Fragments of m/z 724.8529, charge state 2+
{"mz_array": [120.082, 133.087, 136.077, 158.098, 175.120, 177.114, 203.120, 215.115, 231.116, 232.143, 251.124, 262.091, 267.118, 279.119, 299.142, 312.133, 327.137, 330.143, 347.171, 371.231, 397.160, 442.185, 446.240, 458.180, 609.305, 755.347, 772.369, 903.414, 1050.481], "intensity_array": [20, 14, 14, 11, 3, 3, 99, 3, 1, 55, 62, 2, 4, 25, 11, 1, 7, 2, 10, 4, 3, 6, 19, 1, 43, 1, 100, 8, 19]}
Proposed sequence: ELRFMYYVDGR (90%)
Mods: none | Precursor error: -0.4 ppm | Explained intensity: 74% | Neutral mass: 1447.691 Da | Order not shown by the fragments: E1-R3
Marked peaks:
m/z 175.120: y1
m/z 232.143: y2
m/z 347.171: y3
m/z 446.240: y4
m/z 609.305: y5
m/z 772.369: y6
m/z 903.414: y7
m/z 1050.481: y8
m/z 215.115: y2-NH3
m/z 330.143: y3-NH3
m/z 755.347: y6-NH3
m/z 251.124: FM-CO internal
m/z 279.119: FM internal
m/z 299.142: YY-CO internal
m/z 327.137: YY internal
m/z 442.185: FMY internal
m/z 458.180: MYY internal
m/z 120.082: imm(F)
m/z 136.077: imm(Y)

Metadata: The sample was prepared from Homo sapiens. Ion dissociation was performed by HCD.